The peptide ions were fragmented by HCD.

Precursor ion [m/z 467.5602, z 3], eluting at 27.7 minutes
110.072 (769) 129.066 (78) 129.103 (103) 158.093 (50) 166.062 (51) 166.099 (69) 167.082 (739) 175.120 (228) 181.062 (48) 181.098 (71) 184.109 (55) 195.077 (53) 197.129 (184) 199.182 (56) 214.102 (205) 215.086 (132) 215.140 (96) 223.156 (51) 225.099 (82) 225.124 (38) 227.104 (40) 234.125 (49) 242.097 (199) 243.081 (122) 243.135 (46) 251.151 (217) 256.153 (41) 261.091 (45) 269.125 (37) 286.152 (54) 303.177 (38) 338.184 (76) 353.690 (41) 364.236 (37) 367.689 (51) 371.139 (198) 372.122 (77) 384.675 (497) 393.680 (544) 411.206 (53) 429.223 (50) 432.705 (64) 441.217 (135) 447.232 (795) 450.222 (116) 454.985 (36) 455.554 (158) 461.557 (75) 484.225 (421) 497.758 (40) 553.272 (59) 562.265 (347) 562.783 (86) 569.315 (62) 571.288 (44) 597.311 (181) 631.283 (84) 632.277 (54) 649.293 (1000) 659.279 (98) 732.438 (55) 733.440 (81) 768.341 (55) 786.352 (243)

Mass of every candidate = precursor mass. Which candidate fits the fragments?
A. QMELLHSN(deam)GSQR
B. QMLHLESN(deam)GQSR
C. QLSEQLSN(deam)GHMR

Choice A (QMELLHSN(deam)GSQR). Matched b and y ions by option: 9 for A, 5 for B and 1 for C.

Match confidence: 99%
Interpreted peaks:
110.072  Imm-H
158.093  y1-NH3
175.120  y1
215.140  internal EL-CO
223.156  internal LH-CO
225.099  internal HS
225.124  internal EL-H2O
242.097  b2-H2O
243.081  b2-NH3
243.135  internal EL
251.151  internal LH
261.091  internal ME
286.152  y2-NH3
303.177  y2
338.184  internal LHS
364.236  internal LLH
367.689  b6-H2O 2+
371.139  b3-H2O
372.122  b3-NH3
384.675  y7-H2O 2+
393.680  y7 2+
411.206  b7-H2O 2+
429.223  y4-H2O
441.217  y8-H2O 2+
447.232  y4
450.222  y8 2+
461.557  parent-H2O 3+
484.225  b4-H2O
497.758  y9-H2O 2+
562.265  y5
571.288  y10 2+
597.311  b5-H2O
631.283  y6-H2O
649.293  y6
768.341  y7-H2O
786.352  y7